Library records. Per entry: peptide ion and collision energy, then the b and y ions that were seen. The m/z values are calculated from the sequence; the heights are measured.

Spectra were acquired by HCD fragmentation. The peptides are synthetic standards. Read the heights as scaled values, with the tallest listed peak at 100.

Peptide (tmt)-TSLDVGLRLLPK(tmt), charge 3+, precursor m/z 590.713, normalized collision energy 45
237.168 : 6 y2(2+)
331.218 : 14 b1
376.276 : 30 y1
418.250 : 18 b2
428.303 : 2 y5(2+)
473.328 : 100 y2
484.845 : 2 y6(2+)
513.355 : 3 y7(2+)
531.334 : 11 b3
536.322 : 11 b8(2+)
562.889 : 34 y8(2+)
586.413 : 12 y3
592.864 : 2 b9(2+)
620.403 : 2 y9(2+)
646.361 : 85 b4
649.406 : 2 b10(2+)
676.945 : 1 y10(2+)
699.497 : 7 y4
720.461 : 3 y11(2+)
745.429 : 14 b5
802.451 : 33 b6
915.535 : 8 b7
1025.703 : 1 y7

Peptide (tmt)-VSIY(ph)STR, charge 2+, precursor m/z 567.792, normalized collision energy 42
175.119 : 100 y1
276.167 : 16 y2
329.239 : 51 b1
363.199 : 12 y3
416.271 : 61 b2
529.355 : 67 b3
606.228 : 11 y4
719.312 : 7 y5
772.384 : 24 b4
806.344 : 50 y6
859.416 : 8 b5

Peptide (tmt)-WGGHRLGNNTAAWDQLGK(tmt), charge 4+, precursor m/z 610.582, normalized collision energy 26
273.694 : 4 y3(2+)
337.724 : 2 y4(2+)
376.276 : 7 y1
395.237 : 1 y5(2+)
433.297 : 100 y2
441.569 : 4 b10(3+)
465.248 : 4 b11(3+)
488.277 : 1 y6(2+)
488.927 : 6 b12(3+)
546.381 : 26 y3
550.953 : 5 b13(3+)
589.296 : 23 b14(3+)
631.982 : 15 b15(3+)
661.849 : 5 b10(2+)
669.676 : 6 b16(3+)
674.440 : 6 y4
697.368 : 20 b11(2+)
732.887 : 65 b12(2+)
789.467 : 5 y5
825.926 : 15 b13(2+)
883.440 : 18 b14(2+)
947.469 : 22 b15(2+)

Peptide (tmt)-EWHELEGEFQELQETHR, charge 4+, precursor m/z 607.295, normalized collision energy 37
156.593 : 2 y2(2+)
175.119 : 23 y1
207.116 : 2 y3(2+)
312.178 : 9 y2
335.667 : 2 y5(2+)
341.679 : 22 b3(2+)
359.213 : 8 b1
392.209 : 12 y6(2+)
406.200 : 51 b4(2+)
413.226 : 22 y3
462.742 : 23 b5(2+)
527.264 : 39 b6(2+)
542.268 : 34 y4
545.292 : 8 b2
555.775 : 38 b7(2+)
594.294 : 1 y9(2+)
620.296 : 100 b8(2+)
670.327 : 47 y5
682.351 : 14 b3
693.830 : 22 b9(2+)
757.859 : 11 b10(2+)
783.411 : 22 y6
808.389 : 1 y13(2+)
811.394 : 12 b4
822.381 : 6 b11(2+)
912.453 : 12 y7
924.478 : 6 b5
1040.512 : 3 y8
1053.520 : 4 b6
1110.542 : 2 b7
1187.580 : 1 y9
1239.584 : 5 b8
1386.653 : 1 b9

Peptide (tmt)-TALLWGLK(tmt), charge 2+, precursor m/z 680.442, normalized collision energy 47
331.218 : 49 b1
376.276 : 42 y1
402.255 : 100 b2
489.360 : 13 y2
515.339 : 87 b3
546.381 : 33 y3
628.423 : 36 b4
732.461 : 20 y4
814.502 : 5 b5
845.545 : 7 y5
871.524 : 5 b6
958.629 : 2 y6
1029.666 : 1 y7

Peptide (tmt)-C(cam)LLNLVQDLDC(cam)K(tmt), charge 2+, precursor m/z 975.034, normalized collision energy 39
376.276 : 27 y1
390.201 : 79 b1
503.285 : 61 b2
536.306 : 100 y2
616.369 : 49 b3
651.333 : 20 y3
730.412 : 70 b4
764.417 : 37 y4
843.496 : 48 b5
879.444 : 20 y5
942.564 : 26 b6
1007.503 : 22 y6
1070.623 : 7 b7
1106.571 : 19 y7
1185.650 : 13 b8
1219.655 : 8 y8
1298.734 : 3 b9
1333.698 : 10 y9
1413.761 : 5 b10
1446.782 : 5 y10
1559.866 : 2 y11

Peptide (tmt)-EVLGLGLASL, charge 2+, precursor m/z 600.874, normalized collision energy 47
132.102 : 19 y1
219.134 : 21 y2
359.213 : 47 b1
458.281 : 47 b2
571.365 : 32 b3
628.387 : 100 b4
741.471 : 30 b5
798.492 : 67 b6
911.576 : 2 b7

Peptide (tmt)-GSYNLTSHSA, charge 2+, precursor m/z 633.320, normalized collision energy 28
177.087 : 4 y2
287.192 : 1 b1
314.146 : 39 y3
374.224 : 1 b2
401.178 : 21 y4
502.226 : 9 y5
537.287 : 4 b3
545.280 : 56 b8(2+)
588.796 : 100 b9(2+)
615.310 : 21 y6
651.330 : 18 b4
764.414 : 19 b5
865.462 : 39 b6
952.494 : 61 b7
1089.553 : 2 b8

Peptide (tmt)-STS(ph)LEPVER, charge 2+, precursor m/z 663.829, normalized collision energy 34
175.119 : 65 y1
304.162 : 7 y2
317.202 : 15 b1
403.230 : 2 y3
418.250 : 10 b2
500.283 : 100 y4
629.325 : 10 y5
742.409 : 18 y6
827.375 : 20 b5
1152.539 : 2 b8

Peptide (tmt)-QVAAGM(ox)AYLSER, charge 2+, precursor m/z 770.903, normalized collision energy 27
175.119 : 65 y1
304.162 : 6 y2
358.229 : 100 b1
391.194 : 9 y3
457.297 : 72 b2
504.278 : 7 y4
528.334 : 40 b3
599.371 : 31 b4
656.393 : 8 b5
803.428 : 7 b6
874.465 : 15 b7
942.435 : 16 y8
1013.472 : 12 y9
1037.529 : 6 b8
1084.509 : 27 y10
1150.613 : 10 b9
1183.578 : 31 y11
1366.687 : 10 b11

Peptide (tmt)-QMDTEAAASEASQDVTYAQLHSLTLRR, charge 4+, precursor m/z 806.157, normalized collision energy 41
175.119 : 56 y1
358.229 : 25 b1
489.269 : 25 b2
562.338 : 5 y9(2+)
597.857 : 6 y10(2+)
604.296 : 63 b3
679.389 : 14 y11(2+)
705.344 : 36 b4
729.912 : 17 y12(2+)
745.468 : 5 y6
779.447 : 38 y13(2+)
834.386 : 100 b5
836.960 : 11 y14(2+)
900.989 : 7 y15(2+)
905.424 : 61 b6
944.505 : 20 y16(2+)
976.461 : 29 b7
980.024 : 18 y17(2+)
1044.545 : 10 y18(2+)
1047.498 : 8 b8
1088.061 : 12 y19(2+)
1123.580 : 8 y20(2+)